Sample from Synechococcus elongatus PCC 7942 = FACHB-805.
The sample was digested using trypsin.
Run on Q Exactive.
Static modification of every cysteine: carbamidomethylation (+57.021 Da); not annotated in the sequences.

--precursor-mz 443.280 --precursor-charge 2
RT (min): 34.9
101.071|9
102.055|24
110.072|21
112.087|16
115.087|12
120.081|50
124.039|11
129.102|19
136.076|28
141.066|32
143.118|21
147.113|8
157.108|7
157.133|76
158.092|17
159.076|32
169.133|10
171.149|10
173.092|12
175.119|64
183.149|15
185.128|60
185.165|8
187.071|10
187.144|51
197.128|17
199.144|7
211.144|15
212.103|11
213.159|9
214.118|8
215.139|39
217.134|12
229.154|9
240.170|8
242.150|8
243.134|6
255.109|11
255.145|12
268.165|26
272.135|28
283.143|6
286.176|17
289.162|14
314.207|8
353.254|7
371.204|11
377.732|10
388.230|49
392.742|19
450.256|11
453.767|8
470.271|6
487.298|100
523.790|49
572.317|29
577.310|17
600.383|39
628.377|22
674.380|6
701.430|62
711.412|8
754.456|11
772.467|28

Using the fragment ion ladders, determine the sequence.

Charge 2+ and m/z 443.280 put the neutral mass of the precursor at 884.545 Da.

Series: y; read from: C-terminus; start: water plus a proton (19.018):
y1 175.119: +156.101 = R
y2 289.162: +114.043 = N
y3 388.230: +99.068 = V
y4 487.298: +99.068 = V
y5 600.383: +113.085 = L/I
y6 701.430: +101.047 = T
y7 772.467: +71.037 = A
What remains between the final y ion and the whole peptide (MH+)? 113.09 = L/I

b series, N-terminal residue first, counted from a proton (1.007):
b2 185.128: +184.121 = a mass that would fit A + L/I
b3 286.176: +101.048 = T

matched_peptide = LATLVVNR; calculated_mass = 884.544 Da. Note that the steps do not separate L from I.

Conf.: 0.99
Ion assignments: 112.087 (imm(R-NH3)), 157.108 (y1-H2O), 157.133 (a2), 158.092 (y1-NH3), 171.149 (int. VV-CO), 173.092 (int. AT), 175.119 (y1), 185.128 (b2), 185.165 (int. LV-CO), 187.144 (int. TL-CO), 197.128 (int. TL-H2O), 199.144 (int. VV), 213.159 (int. LV), 214.118 (int. VN), 215.139 (int. TL), 268.165 (b3-H2O), 272.135 (y2-NH3), 286.176 (b3), 289.162 (y2), 314.207 (int. TLV), 371.204 (y3-NH3), 377.732 (y7-H2O++), 388.230 (y3), 470.271 (y4-NH3), 487.298 (y4), 600.383 (y5), 701.430 (y6), 754.456 (y7-H2O), 772.467 (y7)